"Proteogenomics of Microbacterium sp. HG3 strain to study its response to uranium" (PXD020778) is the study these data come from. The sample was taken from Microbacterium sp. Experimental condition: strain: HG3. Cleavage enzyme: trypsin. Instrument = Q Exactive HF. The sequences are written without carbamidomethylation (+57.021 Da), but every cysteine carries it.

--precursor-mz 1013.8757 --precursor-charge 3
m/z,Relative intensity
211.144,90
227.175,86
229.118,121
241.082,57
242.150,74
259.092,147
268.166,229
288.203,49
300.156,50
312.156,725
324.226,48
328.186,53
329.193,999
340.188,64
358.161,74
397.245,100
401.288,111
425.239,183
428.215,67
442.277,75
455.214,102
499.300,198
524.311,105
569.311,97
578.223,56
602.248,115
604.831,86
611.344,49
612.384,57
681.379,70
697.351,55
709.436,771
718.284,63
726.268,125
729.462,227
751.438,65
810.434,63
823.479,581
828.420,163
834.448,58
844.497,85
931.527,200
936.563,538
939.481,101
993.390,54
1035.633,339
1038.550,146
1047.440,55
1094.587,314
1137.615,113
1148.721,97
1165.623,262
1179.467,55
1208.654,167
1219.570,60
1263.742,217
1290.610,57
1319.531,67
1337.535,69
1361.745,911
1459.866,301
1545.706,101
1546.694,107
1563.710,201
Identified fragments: 242.15 b3, 268.17 internal-PVA, 288.20 y2, 300.16 internal-AVE, 328.19 internal-EVV, 340.19 internal-ELP, 358.16 internal-VEE, 401.29 y3, 428.22 b5, 611.34 internal-PATIEV, 681.38 y13++, 697.35 b8, 729.46 y7, 810.43 b9, 844.50 y8, 931.53 y9, 939.48 b10, 1038.55 b11, 1094.59 y10, 1137.62 b12, 1165.62 y11, 1208.65 b13, 1361.75 y13
Ranked matches:
1. LAGADPATIEVVAVEELPVAYSDGTAVLIR - 99%
Chemical formula: C136H223N33O45
Precursor mass error: -4.0 ppm
Neutral mass: 3038.605 Da
Residues whose order the peaks leave open: L1-G3, A4-D5, P6-T8, V14-L17, P18-V19, G24-V27, I29-R30